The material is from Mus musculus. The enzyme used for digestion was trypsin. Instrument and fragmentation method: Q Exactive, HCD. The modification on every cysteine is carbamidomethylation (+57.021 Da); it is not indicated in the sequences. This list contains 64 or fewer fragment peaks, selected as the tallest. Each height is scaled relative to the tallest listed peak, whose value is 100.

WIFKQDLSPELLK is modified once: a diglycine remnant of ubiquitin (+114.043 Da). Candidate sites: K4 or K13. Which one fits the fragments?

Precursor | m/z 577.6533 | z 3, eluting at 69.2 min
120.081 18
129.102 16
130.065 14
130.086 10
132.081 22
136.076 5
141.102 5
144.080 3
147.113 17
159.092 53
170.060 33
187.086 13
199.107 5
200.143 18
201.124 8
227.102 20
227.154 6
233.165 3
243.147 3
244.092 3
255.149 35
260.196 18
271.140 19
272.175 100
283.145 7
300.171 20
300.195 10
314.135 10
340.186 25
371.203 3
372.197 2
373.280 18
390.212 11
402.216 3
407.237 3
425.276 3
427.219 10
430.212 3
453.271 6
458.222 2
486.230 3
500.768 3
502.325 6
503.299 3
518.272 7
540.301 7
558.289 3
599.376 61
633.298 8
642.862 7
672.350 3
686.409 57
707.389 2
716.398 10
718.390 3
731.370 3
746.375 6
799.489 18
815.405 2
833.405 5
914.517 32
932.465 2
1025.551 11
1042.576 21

Assigned site K4: WIFK(gg)QDLSPELLK. Ion(s) y5 at 599.376, y6 at 686.409 and y8 at 914.517: match for K4, no match for K13.

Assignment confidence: 99%
Ions assigned: {"272.175": "a2", "599.376": "y5", "686.409": "y6", "159.092": "W immonium", "914.517": "y8", "340.186": "PEL internal", "1042.576": "y9", "300.171": "b2", "227.102": "PE internal", "799.489": "y7", "373.280": "y3", "120.081": "F immonium", "260.196": "y2", "147.113": "y1", "129.102": "y1-H2O", "390.212": "FK(gg) internal", "1025.551": "y9-NH3", "300.195": "y5^2+", "314.135": "SPE internal", "427.219": "LSPE internal", "130.086": "y1-NH3", "716.398": "y11^2+", "633.298": "FK(gg)QD internal", "201.124": "LS internal", "642.862": "y10^2+", "518.272": "FK(gg)Q internal", "502.325": "y4", "453.271": "PELL internal", "199.107": "PE-CO internal", "672.350": "b4-NH3", "486.230": "K(gg)QD internal", "503.299": "IFK(gg) internal", "371.203": "K(gg)Q internal", "244.092": "QD internal", "932.465": "b6", "707.389": "y11-H2O^2+", "458.222": "b6-NH3^2+"}